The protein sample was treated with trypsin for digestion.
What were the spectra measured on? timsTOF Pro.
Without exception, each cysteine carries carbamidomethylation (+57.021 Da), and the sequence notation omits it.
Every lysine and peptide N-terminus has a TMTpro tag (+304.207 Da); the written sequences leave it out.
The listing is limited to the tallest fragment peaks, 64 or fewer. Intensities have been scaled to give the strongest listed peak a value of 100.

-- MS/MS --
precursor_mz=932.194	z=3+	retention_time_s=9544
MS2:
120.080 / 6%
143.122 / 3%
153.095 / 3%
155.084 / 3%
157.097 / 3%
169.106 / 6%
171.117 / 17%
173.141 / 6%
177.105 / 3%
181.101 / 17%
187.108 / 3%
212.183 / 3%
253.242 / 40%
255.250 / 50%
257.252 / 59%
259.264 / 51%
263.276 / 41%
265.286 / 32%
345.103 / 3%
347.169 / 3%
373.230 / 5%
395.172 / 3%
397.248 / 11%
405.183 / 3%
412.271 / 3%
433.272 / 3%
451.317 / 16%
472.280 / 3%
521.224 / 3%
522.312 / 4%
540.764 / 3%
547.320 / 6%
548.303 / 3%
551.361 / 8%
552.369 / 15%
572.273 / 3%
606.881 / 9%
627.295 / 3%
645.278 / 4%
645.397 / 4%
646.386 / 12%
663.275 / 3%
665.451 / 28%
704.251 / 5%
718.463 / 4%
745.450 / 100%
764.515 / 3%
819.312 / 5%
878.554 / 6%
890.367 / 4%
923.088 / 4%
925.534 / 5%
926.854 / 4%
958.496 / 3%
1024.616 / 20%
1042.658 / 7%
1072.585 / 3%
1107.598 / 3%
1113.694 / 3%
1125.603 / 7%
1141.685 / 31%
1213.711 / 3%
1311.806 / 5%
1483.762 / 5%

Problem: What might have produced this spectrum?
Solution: QNVVPTVVAVGSDVDMDVLTK [almost certain]

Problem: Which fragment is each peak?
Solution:
- b1, 433.272
- y1, 451.317
- b2, 547.320
- y2, 552.369
- b3, 646.386
- y3, 665.451
- b4, 745.450
- y4, 764.515
- b6-18, 925.534
- b7-18, 1024.616
- y7-18, 1107.598
- a8, 1113.694
- y7, 1125.603
- b8, 1141.685
- b10, 1311.806
- y11, 1483.762

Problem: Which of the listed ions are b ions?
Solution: b1, b2, b3, b4, b8 and b10.